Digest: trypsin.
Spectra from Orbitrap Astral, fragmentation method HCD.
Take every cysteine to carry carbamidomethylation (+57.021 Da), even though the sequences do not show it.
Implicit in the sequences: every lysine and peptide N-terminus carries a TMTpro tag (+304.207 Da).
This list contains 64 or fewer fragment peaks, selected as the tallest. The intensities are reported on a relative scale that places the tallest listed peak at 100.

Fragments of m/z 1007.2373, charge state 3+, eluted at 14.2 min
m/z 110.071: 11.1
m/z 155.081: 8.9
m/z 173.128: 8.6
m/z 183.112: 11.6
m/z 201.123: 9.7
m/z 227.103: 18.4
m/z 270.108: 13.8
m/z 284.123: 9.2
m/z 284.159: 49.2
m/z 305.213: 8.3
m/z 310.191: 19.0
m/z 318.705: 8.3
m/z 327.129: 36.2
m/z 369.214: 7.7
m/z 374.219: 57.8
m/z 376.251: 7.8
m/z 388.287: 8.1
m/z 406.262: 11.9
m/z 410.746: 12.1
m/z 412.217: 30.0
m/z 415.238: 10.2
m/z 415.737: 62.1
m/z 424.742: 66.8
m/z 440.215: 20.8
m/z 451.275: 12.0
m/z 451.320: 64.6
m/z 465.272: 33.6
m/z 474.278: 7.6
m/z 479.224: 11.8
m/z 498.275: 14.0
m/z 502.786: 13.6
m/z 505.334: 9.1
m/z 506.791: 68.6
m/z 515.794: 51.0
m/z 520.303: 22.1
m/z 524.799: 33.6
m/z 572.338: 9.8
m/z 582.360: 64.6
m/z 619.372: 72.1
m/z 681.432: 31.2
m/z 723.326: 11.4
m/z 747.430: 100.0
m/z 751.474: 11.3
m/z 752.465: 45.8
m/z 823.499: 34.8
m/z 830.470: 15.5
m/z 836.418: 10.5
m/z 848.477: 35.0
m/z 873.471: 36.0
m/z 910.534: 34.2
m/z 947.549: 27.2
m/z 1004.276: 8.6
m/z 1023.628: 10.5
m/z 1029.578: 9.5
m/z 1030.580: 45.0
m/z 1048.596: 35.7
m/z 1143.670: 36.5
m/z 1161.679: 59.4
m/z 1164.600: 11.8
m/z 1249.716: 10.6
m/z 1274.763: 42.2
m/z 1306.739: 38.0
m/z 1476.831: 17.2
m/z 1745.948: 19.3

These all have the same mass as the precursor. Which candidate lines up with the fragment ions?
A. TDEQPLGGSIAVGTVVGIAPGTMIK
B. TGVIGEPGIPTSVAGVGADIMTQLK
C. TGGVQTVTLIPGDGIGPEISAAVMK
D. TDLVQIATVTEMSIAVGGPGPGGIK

Result: C, TGGVQTVTLIPGDGIGPEISAAVMK. b and y ions matched in the spectrum: 2 for A, 2 for B, 21 for C and 2 for D.

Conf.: 0.99
Ions assigned: 747.430 (b5) | 619.372 (b4) | 451.320 (y1) | 582.360 (y2) | 1161.679 (b9) | 752.465 (y4) | 1030.580 (b8-H2O) | 1274.763 (b10) | 1306.739 (y10) | 1143.670 (b9-H2O) | 327.129 (int(PGDG)) | 873.471 (y15²⁺) | 1048.596 (b8) | 848.477 (b6) | 823.499 (y5) | 910.534 (y6) | 681.432 (y3) | 947.549 (b7) | 520.303 (b3) | 440.215 (int(PGDGI)) | 1745.948 (y15) | 227.103 (int(PE)) | 1476.831 (y12) | 830.470 (b6-H2O) | 270.108 (int(PGD)) | 406.262 (b1) | 183.112 (int(TV-H2O)) | 1249.716 (y9) | 1023.628 (y7) | 201.123 (int(TV)) | 284.123 (int(GPE)) | 155.081 (int(PG)) | 173.128 (int(TV-CO)) | 305.213 (intact tag)